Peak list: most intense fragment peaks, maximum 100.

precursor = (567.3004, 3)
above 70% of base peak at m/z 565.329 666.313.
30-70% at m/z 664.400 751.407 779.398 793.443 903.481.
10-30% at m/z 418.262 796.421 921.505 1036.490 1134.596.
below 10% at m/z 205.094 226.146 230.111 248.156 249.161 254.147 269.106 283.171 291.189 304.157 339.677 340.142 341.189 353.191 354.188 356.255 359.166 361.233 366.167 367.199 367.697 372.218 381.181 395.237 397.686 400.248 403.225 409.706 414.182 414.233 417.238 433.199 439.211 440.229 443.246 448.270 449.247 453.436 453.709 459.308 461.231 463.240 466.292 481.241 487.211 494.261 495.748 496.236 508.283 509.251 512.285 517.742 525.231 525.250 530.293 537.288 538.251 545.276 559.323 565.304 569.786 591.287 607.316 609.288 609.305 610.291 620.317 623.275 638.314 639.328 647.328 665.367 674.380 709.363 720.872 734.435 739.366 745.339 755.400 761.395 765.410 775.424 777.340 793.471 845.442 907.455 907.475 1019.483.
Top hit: ATAHLDGLQEVFGLTK, 99%
Elemental formula: C76H122N20O24
Calculated mass: 1698.8941 Da
Precursor error: -8.6 ppm
Explained intensity: 64%
Cleavages seen: 10 of 15
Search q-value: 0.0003
Observed mass: 1698.879 Da
Specificity: one end was not made by the enzyme
Interpreted peaks: int FG at 205.094 | y2 at 248.156 | y5²⁺ at 283.171 | a4 at 353.191 | b4 at 381.181 | y4-H2O at 400.248 | y4 at 418.262 | b5 at 494.261 | y10-H2O²⁺ at 537.288 | y5 at 565.329 | b6-H2O at 591.287 | b6 at 609.305 | y6 at 664.400 | b7 at 666.313 | a8 at 751.407 | y14-H2O²⁺ at 755.400 | b8-H2O at 761.395 | y7-H2O at 775.424 | b8 at 779.398 | y7 at 793.443 | y8-H2O at 903.481 | b9 at 907.455 | y8 at 921.505 | b10-NH3 at 1019.483 | b10 at 1036.490

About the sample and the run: The proteins underwent trypsin digestion.